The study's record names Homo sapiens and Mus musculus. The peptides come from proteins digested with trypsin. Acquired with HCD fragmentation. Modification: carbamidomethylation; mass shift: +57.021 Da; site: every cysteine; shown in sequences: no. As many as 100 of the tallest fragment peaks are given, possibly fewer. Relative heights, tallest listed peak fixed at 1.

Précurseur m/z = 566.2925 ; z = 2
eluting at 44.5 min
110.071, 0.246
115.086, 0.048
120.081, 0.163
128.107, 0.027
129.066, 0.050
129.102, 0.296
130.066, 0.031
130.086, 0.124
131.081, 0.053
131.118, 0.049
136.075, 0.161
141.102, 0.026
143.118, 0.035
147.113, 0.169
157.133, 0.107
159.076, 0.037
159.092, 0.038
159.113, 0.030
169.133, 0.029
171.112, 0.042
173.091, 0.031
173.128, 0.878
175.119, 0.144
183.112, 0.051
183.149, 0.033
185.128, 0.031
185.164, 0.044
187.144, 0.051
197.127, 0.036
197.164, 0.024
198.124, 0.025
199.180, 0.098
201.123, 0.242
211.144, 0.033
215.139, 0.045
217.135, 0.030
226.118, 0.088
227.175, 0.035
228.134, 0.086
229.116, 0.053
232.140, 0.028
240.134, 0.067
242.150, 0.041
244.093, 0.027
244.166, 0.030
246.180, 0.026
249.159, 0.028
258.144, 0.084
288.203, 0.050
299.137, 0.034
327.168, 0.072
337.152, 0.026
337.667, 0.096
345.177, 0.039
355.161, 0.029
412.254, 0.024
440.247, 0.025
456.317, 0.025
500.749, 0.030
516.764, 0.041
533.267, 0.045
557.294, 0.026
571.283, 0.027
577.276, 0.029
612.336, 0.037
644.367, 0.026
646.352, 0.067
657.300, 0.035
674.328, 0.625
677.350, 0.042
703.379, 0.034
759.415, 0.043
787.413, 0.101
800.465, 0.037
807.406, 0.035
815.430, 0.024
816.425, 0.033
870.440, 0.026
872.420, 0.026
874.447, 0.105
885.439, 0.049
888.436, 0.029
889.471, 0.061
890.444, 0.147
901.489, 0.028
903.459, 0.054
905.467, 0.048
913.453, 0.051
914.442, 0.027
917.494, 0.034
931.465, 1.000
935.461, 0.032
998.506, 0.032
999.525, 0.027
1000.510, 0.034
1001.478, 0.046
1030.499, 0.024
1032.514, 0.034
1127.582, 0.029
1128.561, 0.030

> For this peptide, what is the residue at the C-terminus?
Arginine (R)

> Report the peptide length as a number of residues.
A total of 10 residues.

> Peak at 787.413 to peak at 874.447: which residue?
They sit 87.034 apart, and that matches serine (S) (residue mass 87.032).

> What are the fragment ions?
175.119 -> y(1) | 577.276 -> y(4) | 674.328 -> y(5) | 337.667 -> y(5)++ | 787.413 -> y(6) | 874.447 -> y(7) | 931.465 -> y(8) | 201.123 -> b(2) | 258.144 -> b(3) | 345.177 -> b(4) | 657.300 -> y(5)-NH3 | 913.453 -> y(8)-H2O | 914.442 -> y(8)-NH3 | 183.112 -> b(2)-H2O | 240.134 -> b(3)-H2O | 327.168 -> b(4)-H2O | 440.247 -> b(5)-H2O | 173.128 -> a(2) | 557.294 -> precursor-H2O++ | 143.118 -> internal IG-CO | 171.112 -> internal IG | 183.149 -> internal LP-CO | 211.144 -> internal LP

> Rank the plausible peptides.
SIGSLPCLER
Probability: 99%
Other possibilities: none

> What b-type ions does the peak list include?
b2, b3 and b4.

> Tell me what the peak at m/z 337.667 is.
The signal at m/z 337.667 corresponds to y(5)++, namely the last 5 residues (PCLER), charge 2+.

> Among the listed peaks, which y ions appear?
y1, y4, y5, y6, y7 and y8.